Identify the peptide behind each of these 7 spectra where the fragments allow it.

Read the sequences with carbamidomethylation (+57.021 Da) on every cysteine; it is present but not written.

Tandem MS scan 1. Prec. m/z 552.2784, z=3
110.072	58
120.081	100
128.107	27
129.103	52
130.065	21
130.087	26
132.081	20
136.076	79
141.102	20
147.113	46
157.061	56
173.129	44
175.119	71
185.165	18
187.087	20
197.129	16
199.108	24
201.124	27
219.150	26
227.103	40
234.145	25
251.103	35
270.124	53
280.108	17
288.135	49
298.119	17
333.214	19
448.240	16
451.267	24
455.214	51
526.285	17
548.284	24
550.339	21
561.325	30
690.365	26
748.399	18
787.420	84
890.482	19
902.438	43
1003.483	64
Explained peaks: [(175.119, "y1 +R"), (1003.483, "b10"), (120.081, "immonium F"), (136.076, "immonium Y")]
Plausible peptides:
- QAGNFLVASDGASVYR, probability 55%
- SSSTSNAGINLSKSSSK, probability 15%

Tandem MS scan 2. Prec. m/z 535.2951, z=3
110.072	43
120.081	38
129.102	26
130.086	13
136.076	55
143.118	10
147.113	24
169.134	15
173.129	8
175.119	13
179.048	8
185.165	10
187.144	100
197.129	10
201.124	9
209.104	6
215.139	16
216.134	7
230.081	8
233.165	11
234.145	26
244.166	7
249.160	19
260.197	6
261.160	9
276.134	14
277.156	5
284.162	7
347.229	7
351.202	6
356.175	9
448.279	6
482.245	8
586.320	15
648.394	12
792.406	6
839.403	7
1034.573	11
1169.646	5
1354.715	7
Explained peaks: [(147.113, "y1 +K"), (234.145, "y2 +S"), (347.229, "y3 +L"), (448.279, "y4 +T"), (648.394, "y6 +IS"), (1034.573, "y10"), (586.320, "y11²⁺ +H"), (215.139, "b2 +TL"), (129.102, "y1-H2O"), (130.086, "y1-NH3"), (216.134, "y2-H2O"), (197.129, "b2-H2O"), (839.403, "b8-H2O"), (187.144, "a2"), (173.129, "int. TV-CO"), (201.124, "int. TV"), (209.104, "int. AH"), (233.165, "int. LF-CO"), (261.160, "int. LF"), (110.072, "immonium H"), (120.081, "immonium F")]
Plausible peptides:
- TLFAHGETVISTLSK, probability 99%
Chemical formula: C72H118N18O23 | Matched intensity: 65% | Cleavages seen: 8 of 14 | Order not shown by the fragments: T1-L2, F3-A4, G6-V9, I10-S11

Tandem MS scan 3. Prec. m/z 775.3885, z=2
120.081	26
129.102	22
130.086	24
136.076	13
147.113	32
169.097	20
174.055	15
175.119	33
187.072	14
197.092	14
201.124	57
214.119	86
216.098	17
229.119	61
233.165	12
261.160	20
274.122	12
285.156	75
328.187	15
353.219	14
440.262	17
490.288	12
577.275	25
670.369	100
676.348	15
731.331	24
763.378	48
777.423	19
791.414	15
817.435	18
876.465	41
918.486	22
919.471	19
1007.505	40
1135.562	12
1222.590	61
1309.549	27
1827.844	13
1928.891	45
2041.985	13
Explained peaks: [(175.119, "y1 +R"), (577.275, "y5"), (676.348, "y6 +V"), (763.378, "y7 +S"), (876.465, "y8 +L"), (1007.505, "y9 +M"), (1135.562, "y10 +Q"), (1222.590, "y11 +S"), (229.119, "b2 +DL"), (328.187, "b3 +V"), (201.124, "a2"), (274.122, "int. AAM")]
Plausible peptides:
- DLVSQMLSVAAMER, probability 99%
Chemical formula: C64H112N18O22S2 | Matched intensity: 36% | Cleavages seen: 9 of 13 | Order not shown by the fragments: D1-L2, A10-E13

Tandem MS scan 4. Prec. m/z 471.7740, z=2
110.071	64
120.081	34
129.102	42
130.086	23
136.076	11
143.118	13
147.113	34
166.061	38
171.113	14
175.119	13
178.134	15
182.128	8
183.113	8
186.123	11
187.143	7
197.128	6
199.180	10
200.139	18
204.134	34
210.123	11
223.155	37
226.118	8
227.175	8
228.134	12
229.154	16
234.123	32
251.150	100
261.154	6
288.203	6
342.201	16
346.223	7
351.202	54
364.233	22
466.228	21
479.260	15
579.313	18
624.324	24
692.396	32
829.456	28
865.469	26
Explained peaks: [(147.113, "y1 +K"), (204.134, "y2 +G"), (351.202, "y3 +F"), (466.228, "y4 +D"), (579.313, "y5 +I"), (692.396, "y6 +L"), (829.456, "y7 +H"), (251.150, "b2 +LH"), (364.233, "b3 +L"), (129.102, "y1-H2O"), (130.086, "y1-NH3"), (186.123, "y2-H2O"), (346.223, "b3-H2O"), (223.155, "a2"), (199.180, "int. LI-CO"), (227.175, "int. LI"), (342.201, "int. LID"), (479.260, "int. HLID"), (110.071, "immonium H"), (120.081, "immonium F")]
Plausible peptides:
- LHLIDFGK, probability 99%
Chemical formula: C45H71N11O11 | Matched intensity: 68% | Cleavages seen: 7 of 7 | Order not shown by the fragments: none

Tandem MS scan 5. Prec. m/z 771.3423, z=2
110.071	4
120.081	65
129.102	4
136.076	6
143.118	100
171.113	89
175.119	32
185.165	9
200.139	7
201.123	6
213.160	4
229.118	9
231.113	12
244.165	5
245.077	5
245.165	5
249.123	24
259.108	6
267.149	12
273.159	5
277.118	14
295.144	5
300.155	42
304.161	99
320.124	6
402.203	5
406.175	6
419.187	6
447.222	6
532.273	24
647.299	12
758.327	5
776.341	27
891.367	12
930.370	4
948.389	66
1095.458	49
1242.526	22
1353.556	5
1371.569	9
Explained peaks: [(175.119, "y1 +R"), (304.161, "y2 +E"), (419.187, "y3 +D"), (532.273, "y4 +L"), (647.299, "y5 +D"), (776.341, "y6 +E"), (891.367, "y7 +D"), (948.389, "y8 +G"), (1095.458, "y9 +F"), (1242.526, "y10 +F"), (1371.569, "y11 +E"), (171.113, "b2 +AV"), (300.155, "b3 +E"), (447.222, "b4 +F"), (758.327, "y6-H2O"), (930.370, "y8-H2O"), (1353.556, "y11-H2O"), (143.118, "a2"), (201.123, "int. VE-CO"), (229.118, "int. VE"), (245.077, "int. DE"), (249.123, "int. EF-CO"), (259.108, "int. EF-H2O"), (267.149, "int. FF-CO"), (277.118, "int. EF"), (295.144, "int. FF"), (320.124, "int. FGD"), (120.081, "immonium F")]
Plausible peptides:
- AVEFFGDEDLDER, probability 99%
Chemical formula: C67H96N16O26 | Matched intensity: 91% | Cleavages seen: 11 of 12 | Order not shown by the fragments: A1-V2

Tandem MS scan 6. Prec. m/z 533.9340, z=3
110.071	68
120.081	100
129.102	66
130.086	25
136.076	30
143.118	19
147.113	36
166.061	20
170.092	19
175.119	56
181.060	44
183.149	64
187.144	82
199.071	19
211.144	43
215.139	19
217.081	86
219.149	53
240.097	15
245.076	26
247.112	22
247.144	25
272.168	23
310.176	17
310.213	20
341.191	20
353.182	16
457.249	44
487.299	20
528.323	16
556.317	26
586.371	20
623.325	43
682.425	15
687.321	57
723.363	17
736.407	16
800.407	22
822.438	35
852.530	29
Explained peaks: [(147.113, "y1 +K"), (341.191, "y3 +HG"), (687.321, "y7"), (800.407, "y8 +I"), (245.076, "b2 +DE"), (129.102, "y1-H2O"), (130.086, "y1-NH3"), (623.325, "y7-CH4SO"), (736.407, "y8-CH4SO"), (217.081, "a2"), (310.213, "int. PIV"), (457.249, "int. PIVM(+15.99)"), (556.317, "int. PIVM(+15.99)V"), (110.071, "immonium H")]
Plausible peptides:
- DEPIVM(+15.99)VIGAM(+15.99)AHGK, probability 90%
Chemical formula: C68H114N18O22S2 | Matched intensity: 40% | Cleavages seen: 5 of 14 | Order not shown by the fragments: D1-E2, P3-V7, G9-A12, H13-G14

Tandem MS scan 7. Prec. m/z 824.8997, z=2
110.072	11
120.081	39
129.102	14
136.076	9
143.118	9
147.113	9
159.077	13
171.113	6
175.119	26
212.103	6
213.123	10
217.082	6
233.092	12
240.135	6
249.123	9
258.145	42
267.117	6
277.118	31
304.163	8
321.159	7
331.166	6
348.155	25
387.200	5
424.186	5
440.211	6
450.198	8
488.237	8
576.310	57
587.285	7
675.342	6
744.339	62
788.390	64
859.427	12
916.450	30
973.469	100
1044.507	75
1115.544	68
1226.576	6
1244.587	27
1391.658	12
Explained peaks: [(175.119, "y1 +R"), (576.310, "y5"), (788.390, "y7 +PD"), (859.427, "y8 +A"), (916.450, "y9 +G"), (973.469, "y10 +G"), (1044.507, "y11 +A"), (1115.544, "y12 +A"), (1244.587, "y13 +E"), (1391.658, "y14 +F"), (159.077, "b2 +TG"), (258.145, "b3 +V"), (1226.576, "y13-H2O"), (240.135, "b3-H2O"), (387.200, "b4-H2O"), (587.285, "b6-H2O"), (217.082, "int. DT"), (249.123, "int. FE-CO"), (277.118, "int. FE"), (304.163, "int. GVF"), (348.155, "int. FEA"), (120.081, "immonium F")]
Plausible peptides:
- TGVFEAAGGAPDTQATR, probability 99%
Chemical formula: C69H109N21O26 | Matched intensity: 77% | Cleavages seen: 11 of 16 | Order not shown by the fragments: T1-G2, P11-D12, T13-T16

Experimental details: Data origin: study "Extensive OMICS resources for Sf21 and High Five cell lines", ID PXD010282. Species listed for the study: Spodoptera frugiperda and Trichoplusia ni. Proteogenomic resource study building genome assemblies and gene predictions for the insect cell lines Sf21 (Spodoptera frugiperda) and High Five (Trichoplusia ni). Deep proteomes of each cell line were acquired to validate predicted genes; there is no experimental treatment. Protein cleavage by trypsin. Note that fragments of known charge are reported as if singly charged.